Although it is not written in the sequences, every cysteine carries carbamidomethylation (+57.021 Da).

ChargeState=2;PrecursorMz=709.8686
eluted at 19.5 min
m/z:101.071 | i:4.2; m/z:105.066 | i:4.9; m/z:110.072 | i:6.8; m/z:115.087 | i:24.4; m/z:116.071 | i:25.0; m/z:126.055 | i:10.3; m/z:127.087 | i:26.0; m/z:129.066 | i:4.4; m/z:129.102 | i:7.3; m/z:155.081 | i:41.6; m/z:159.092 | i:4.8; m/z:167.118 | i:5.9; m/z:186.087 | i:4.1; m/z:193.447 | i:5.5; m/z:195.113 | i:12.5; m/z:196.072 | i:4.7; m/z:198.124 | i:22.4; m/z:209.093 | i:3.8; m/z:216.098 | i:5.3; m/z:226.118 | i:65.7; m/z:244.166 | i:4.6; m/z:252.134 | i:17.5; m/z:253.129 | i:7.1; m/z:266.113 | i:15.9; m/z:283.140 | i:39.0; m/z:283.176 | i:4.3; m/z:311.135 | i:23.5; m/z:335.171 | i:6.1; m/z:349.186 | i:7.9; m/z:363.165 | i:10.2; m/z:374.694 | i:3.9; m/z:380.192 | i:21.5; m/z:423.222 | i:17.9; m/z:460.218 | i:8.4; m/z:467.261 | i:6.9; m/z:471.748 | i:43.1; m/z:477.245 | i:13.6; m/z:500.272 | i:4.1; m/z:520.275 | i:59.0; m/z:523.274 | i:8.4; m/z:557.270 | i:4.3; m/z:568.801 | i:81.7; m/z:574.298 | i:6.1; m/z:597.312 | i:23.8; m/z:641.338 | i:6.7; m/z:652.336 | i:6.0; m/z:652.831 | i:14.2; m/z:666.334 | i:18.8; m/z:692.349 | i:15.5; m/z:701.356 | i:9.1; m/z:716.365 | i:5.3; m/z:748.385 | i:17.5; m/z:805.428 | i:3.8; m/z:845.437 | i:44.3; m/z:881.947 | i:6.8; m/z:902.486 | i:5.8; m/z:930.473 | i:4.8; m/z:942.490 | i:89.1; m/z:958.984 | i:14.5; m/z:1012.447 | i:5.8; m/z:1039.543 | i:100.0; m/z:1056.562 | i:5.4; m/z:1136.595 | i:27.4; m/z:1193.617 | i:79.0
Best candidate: PQGPPPPPQGGRPH (prob. 99%)
Theoretical neutral mass: 1417.7215 Da; Mass error: +0.8 ppm; Backbone bonds with an ion: 8 of 13; Protein match: Basic salivary proline-rich protein 3 (PRB3, Q04118); Location: 329-342; Species: Homo sapiens
Ion assignments:
m/z:101.071 | i:4.2 | id:immonium Q; m/z:105.066 | i:4.9 | id:unknown; m/z:110.072 | i:6.8 | id:immonium H; m/z:115.087 | i:24.4 | id:unknown; m/z:116.071 | i:25.0 | id:unknown; m/z:126.055 | i:10.3 | id:unknown; m/z:127.087 | i:26.0 | id:int GP-CO; m/z:129.066 | i:4.4 | id:unknown; m/z:129.102 | i:7.3 | id:unknown; m/z:155.081 | i:41.6 | id:int GP; m/z:159.092 | i:4.8 | id:unknown; m/z:167.118 | i:5.9 | id:int PP-CO; m/z:186.087 | i:4.1 | id:int QG; m/z:193.447 | i:5.5 | id:unknown; m/z:195.113 | i:12.5 | id:int PP; m/z:196.072 | i:4.7 | id:unknown; m/z:198.124 | i:22.4 | id:a2; m/z:209.093 | i:3.8 | id:b2-NH3; m/z:216.098 | i:5.3 | id:unknown; m/z:226.118 | i:65.7 | id:b2; m/z:244.166 | i:4.6 | id:unknown; m/z:252.134 | i:17.5 | id:int GPP; m/z:253.129 | i:7.1 | id:y2; m/z:266.113 | i:15.9 | id:b3-NH3; m/z:283.140 | i:39.0 | id:b3; m/z:283.176 | i:4.3 | id:unknown; m/z:311.135 | i:23.5 | id:unknown; m/z:335.171 | i:6.1 | id:unknown; m/z:349.186 | i:7.9 | id:int GPPP; m/z:363.165 | i:10.2 | id:b4-NH3; m/z:374.694 | i:3.9 | id:y7 2+; m/z:380.192 | i:21.5 | id:b4; m/z:423.222 | i:17.9 | id:y8 2+; m/z:460.218 | i:8.4 | id:b5-NH3; m/z:467.261 | i:6.9 | id:unknown; m/z:471.748 | i:43.1 | id:y9 2+; m/z:477.245 | i:13.6 | id:b5; m/z:500.272 | i:4.1 | id:unknown; m/z:520.275 | i:59.0 | id:y10 2+; m/z:523.274 | i:8.4 | id:y5; m/z:557.270 | i:4.3 | id:b6-NH3; m/z:568.801 | i:81.7 | id:y11 2+; m/z:574.298 | i:6.1 | id:b6; m/z:597.312 | i:23.8 | id:y12 2+; m/z:641.338 | i:6.7 | id:unknown; m/z:652.336 | i:6.0 | id:unknown; m/z:652.831 | i:14.2 | id:y13-NH3 2+; m/z:666.334 | i:18.8 | id:unknown; m/z:692.349 | i:15.5 | id:unknown; m/z:701.356 | i:9.1 | id:p-NH3 2+; m/z:716.365 | i:5.3 | id:unknown; m/z:748.385 | i:17.5 | id:y7; m/z:805.428 | i:3.8 | id:unknown; m/z:845.437 | i:44.3 | id:y8; m/z:881.947 | i:6.8 | id:unknown; m/z:902.486 | i:5.8 | id:unknown; m/z:930.473 | i:4.8 | id:unknown; m/z:942.490 | i:89.1 | id:y9; m/z:958.984 | i:14.5 | id:unknown; m/z:1012.447 | i:5.8 | id:unknown; m/z:1039.543 | i:100.0 | id:y10; m/z:1056.562 | i:5.4 | id:unknown; m/z:1136.595 | i:27.4 | id:y11; m/z:1193.617 | i:79.0 | id:y12

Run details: The sample material stems from Homo sapiens. Recorded for this sample: material: saliva; clinical group: healthy; fraction: 6. For these spectra the fragmentation method was HCD.